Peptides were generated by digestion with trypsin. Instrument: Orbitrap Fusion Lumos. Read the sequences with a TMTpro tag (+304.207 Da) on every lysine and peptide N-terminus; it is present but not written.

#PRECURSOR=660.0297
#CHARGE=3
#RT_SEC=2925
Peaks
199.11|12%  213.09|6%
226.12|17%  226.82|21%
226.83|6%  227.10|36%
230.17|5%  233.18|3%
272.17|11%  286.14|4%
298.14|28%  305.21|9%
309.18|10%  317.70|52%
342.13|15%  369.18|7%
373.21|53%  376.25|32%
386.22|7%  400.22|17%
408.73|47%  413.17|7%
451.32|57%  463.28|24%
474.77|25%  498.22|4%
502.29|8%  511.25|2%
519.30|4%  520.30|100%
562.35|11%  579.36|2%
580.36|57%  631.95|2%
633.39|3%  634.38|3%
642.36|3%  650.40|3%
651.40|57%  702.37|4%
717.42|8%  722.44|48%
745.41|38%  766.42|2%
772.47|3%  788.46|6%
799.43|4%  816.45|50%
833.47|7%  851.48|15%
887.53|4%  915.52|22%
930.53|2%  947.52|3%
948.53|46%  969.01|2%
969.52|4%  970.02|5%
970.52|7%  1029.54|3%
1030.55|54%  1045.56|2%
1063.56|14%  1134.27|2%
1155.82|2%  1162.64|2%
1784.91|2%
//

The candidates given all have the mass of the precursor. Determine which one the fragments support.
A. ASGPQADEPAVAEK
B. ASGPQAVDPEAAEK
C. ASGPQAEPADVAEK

Answer: B
Matches (b and y ions) = 9 for A, 15 for B and 9 for C.

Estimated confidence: very high, 99%
Matched peaks: internal PE-CO = 199.11 | internal DP = 213.09 | internal PQ = 226.12 | internal PE = 227.10 | internal AVD = 286.14 | internal PEA = 298.14 | whole tag = 305.21 | internal DPE = 342.13 | internal PEAA = 369.18 | b1 = 376.25 | internal DPEA = 413.17 | y1 = 451.32 | b2 = 463.28 | y6^2+ = 474.77 | internal PEAAE = 498.22 | b3-H2O = 502.29 | internal PQAVD = 511.25 | b3 = 520.30 | y2-H2O = 562.35 | y2 = 580.36 | y3-H2O = 633.39 | y3 = 651.40 | a5 = 717.42 | y4 = 722.44 | b5 = 745.41 | a6 = 788.46 | b6-NH3 = 799.43 | b6 = 816.45 | y5-H2O = 833.47 | y5 = 851.48 | a7 = 887.53 | b7 = 915.52 | y6-H2O = 930.53 | y6 = 948.53 | b8 = 1030.55 | y7-H2O = 1045.56 | y7 = 1063.56